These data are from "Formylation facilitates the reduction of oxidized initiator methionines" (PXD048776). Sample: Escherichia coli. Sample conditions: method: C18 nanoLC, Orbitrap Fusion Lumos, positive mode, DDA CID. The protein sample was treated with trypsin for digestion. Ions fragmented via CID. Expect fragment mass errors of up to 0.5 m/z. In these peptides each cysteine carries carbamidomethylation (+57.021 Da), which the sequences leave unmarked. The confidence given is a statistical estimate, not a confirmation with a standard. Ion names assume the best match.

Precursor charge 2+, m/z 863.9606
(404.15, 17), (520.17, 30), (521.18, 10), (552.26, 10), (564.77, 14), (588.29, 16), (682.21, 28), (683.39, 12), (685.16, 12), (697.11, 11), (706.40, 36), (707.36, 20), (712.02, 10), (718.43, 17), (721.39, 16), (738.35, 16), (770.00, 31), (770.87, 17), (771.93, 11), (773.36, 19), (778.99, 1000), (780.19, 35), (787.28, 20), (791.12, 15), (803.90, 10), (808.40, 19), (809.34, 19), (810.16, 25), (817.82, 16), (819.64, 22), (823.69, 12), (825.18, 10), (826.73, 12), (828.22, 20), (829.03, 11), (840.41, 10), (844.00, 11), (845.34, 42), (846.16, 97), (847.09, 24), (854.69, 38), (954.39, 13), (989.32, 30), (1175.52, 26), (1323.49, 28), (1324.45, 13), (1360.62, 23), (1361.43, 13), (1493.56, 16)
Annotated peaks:
989.32  y10
1175.52  y11 +W
1360.62  y13 +GQ
778.99  y15^2 +PV
954.39  b9
1323.49  b13
770.00  y15-18^2
1324.45  b13 13C
1361.43  y13 13C
First choice: AVPVGQWESGQALGLSK (confidence 0.99)
Mass error: +1.0 ppm; Explained intensity: 59%; Backbone bonds with an ion: 6 of 16; Measured neutral mass: 1725.907 Da; Stretches of unproven order: A1-V2, P3-V4, G5-Q6, E8-S9, G10-L13, G14-K17